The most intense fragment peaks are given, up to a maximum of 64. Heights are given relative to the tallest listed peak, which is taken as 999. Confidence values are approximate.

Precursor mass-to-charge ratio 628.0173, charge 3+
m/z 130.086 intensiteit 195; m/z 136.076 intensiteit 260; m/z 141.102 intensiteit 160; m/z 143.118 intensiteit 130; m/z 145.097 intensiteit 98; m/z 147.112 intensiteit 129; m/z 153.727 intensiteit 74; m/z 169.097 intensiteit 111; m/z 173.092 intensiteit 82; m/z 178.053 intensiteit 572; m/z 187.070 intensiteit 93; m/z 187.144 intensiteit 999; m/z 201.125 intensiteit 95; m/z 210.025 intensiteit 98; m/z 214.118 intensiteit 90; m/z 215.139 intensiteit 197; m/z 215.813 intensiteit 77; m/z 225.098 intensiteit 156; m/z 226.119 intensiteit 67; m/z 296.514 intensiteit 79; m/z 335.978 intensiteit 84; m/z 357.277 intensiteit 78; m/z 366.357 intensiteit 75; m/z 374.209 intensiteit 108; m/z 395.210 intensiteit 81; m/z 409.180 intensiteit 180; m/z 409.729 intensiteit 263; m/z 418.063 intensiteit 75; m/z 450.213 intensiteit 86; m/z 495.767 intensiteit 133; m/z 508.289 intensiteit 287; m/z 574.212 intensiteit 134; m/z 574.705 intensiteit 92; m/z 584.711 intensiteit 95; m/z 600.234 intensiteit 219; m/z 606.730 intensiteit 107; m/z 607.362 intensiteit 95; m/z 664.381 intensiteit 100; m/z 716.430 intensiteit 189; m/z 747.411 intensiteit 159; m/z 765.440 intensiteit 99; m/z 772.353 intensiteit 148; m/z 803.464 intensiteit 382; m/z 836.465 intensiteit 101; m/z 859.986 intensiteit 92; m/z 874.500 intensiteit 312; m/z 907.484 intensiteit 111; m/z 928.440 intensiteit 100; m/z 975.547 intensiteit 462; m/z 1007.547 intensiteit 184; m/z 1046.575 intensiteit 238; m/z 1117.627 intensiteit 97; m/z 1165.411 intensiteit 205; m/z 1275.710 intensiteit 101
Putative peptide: HSIGLVGTAATASLVNKDK (99%)
Mods: none | Formula: C81H140N24O27 | Calculated monoisotopic mass: 1881.0320 Da | Mass error: -1.0 ppm | Bonds covered: 12 of 18 | Source protein: cellulase (SAMN05444388_11724, A0A1M5VEY8) | Location: 363-381 | Taxon: Flavobacterium johnsoniae | Neutral mass: 1881.030 Da
Assigned peaks: {"y1": 147.11, "y6": 716.43, "y7": 803.46, "y8": 874.50, "y9": 975.55, "y10": 1046.58, "y11": 1117.63, "y13": 1275.71, "b2": 225.10, "b4": 395.21, "b5": 508.29, "b6": 607.36, "b7": 664.38, "b8": 765.44, "b9": 836.47, "b10": 907.48, "y1-NH3": 130.09, "b8-H2O": 747.41, "b8-H2O++": 374.21, "b9-H2O++": 409.73, "b11-H2O++": 495.77, "int. TA-CO": 145.10, "int. TA": 173.09, "int. SI": 201.13, "int. VN": 214.12}

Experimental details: Sample from Flavobacterium johnsoniae. The sample: strain: CJ1827 (streptomycin-resistant derivative of ATCC 17061); material: cell lysate; medium: Casitone Yeast Extract (CYE); extract: anti-GFP co-immunoprecipitation after DSSO cross-linking. For digestion, trypsin was used. Acquisition instrument: Q Exactive Plus. Fragments with a clear isotope pattern were recalculated as singly charged ions.